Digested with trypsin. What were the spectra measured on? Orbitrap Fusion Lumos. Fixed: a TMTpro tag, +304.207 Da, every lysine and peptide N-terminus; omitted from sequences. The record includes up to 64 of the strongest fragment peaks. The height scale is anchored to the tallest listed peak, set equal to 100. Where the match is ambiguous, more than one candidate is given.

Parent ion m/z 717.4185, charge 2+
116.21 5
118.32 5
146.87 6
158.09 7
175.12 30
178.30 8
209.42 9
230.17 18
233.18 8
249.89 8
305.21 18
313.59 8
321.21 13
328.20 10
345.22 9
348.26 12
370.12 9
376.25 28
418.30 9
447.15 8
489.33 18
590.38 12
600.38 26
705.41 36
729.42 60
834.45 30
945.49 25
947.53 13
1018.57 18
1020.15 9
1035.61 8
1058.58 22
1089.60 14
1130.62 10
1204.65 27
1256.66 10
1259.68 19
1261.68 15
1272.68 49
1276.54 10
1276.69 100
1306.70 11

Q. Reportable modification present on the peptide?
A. Negative.

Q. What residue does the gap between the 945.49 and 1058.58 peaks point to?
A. The residue mass of leucine or isoleucine (L/I) is 113.08, which matches the gap of 113.09.

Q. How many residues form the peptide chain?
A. 11 residues in total.

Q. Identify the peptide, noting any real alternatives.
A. ALTDELAALGR
Probability: 0.99
Alternative assignments: none in contention

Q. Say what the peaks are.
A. 158.09: y1-NH3, 175.12: y1, 305.21: tag ion, 328.20: y3-NH3, 345.22: y3, 348.26: a1, 376.25: b1, 489.33: b2, 590.38: b3, 600.38: y6, 705.41: b4, 729.42: y7, 834.45: b5, 945.49: y9, 947.53: b6, 1018.57: b7, 1058.58: y10, 1089.60: b8

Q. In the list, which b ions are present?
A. b1, b2, b3, b4, b5, b6, b7 and b8.